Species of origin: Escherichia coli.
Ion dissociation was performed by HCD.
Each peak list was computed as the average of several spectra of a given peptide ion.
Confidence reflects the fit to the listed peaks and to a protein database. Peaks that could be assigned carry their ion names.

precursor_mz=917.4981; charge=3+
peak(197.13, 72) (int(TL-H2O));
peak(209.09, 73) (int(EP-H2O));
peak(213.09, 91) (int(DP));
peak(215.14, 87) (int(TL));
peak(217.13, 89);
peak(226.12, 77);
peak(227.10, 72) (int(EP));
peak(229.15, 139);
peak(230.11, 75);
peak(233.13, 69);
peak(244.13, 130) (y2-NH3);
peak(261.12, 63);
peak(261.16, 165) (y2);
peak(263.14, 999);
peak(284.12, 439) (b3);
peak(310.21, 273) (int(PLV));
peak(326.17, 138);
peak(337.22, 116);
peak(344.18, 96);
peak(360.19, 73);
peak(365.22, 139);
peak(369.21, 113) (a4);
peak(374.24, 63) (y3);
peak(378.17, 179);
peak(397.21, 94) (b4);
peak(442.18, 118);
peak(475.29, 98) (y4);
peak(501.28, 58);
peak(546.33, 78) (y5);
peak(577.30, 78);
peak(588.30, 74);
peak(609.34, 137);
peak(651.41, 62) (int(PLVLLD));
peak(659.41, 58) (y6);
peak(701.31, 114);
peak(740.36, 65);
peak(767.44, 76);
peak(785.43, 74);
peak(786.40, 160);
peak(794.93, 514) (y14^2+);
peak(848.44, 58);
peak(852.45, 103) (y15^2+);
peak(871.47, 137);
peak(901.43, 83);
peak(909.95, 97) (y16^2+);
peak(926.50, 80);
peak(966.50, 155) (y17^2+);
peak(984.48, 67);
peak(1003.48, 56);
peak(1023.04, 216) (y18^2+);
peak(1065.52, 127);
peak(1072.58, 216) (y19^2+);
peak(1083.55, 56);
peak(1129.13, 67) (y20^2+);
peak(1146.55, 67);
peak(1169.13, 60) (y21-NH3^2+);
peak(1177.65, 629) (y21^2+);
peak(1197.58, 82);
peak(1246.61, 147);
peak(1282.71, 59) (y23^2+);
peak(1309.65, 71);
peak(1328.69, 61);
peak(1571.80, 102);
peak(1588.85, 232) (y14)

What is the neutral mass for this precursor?
It is 2749.472 Da, since (m/z − 1.00728) × 3 gives that value.

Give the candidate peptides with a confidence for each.
GEPIPLVLLDDPSPFRDMVLATLNK
Confidence in the match: 0.99

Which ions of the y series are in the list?
y2, y3, y4, y5, y6, y14, y15, y16, y17, y18, y19, y20, y21 and y23.

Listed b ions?
b3 and b4.